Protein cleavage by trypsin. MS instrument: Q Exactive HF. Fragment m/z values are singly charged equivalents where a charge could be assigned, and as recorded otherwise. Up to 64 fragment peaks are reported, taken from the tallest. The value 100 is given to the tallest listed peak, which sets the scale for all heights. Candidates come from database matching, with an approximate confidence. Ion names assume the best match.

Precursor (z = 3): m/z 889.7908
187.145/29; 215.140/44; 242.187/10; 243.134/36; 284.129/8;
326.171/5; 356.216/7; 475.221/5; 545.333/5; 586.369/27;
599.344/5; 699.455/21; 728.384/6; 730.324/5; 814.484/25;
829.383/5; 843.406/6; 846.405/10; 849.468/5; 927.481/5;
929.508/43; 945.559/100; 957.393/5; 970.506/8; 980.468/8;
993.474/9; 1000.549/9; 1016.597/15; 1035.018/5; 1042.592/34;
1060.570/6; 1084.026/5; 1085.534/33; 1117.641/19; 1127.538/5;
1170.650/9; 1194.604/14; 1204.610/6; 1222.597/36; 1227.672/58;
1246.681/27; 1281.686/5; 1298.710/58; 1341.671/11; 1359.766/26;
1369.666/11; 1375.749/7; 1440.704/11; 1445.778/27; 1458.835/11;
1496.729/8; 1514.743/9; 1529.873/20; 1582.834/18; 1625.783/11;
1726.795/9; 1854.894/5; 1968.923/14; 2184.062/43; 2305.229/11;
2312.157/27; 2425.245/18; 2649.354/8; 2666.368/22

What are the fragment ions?
586.369 [y6], 699.455 [y7 +I], 814.484 [y8 +D], 929.508 [y9 +D], 1042.592 [y10 +L], 1170.650 [y11 +Q], 1227.672 [y12 +G], 1298.710 [y13 +A], 1445.778 [y14 +F], 1582.834 [y15 +H], 1035.018 [y19++], 2184.062 [y20 +D], 2312.157 [y21 +K], 2425.245 [y22 +L], 243.134 [b2 +LE], 356.216 [b3 +L], 599.344 [b5 +KD], 728.384 [b6 +E], 970.506 [b8 +EL], 1085.534 [b9 +D], 1222.597 [b10 +H], 1369.666 [b11 +F], 1440.704 [b12 +A], 1625.783 [b14 +GQ], 1968.923 [b17 +LDD], 1281.686 [y13-NH3], 1084.026 [y20-NH3++], 1204.610 [y22-NH3++], 215.140 [a2], 1194.604 [a10], 1341.671 [a11], 242.187 [int. LK]

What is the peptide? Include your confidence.
LELKDEELDHFAGQLDDIIGAVAR - 0.99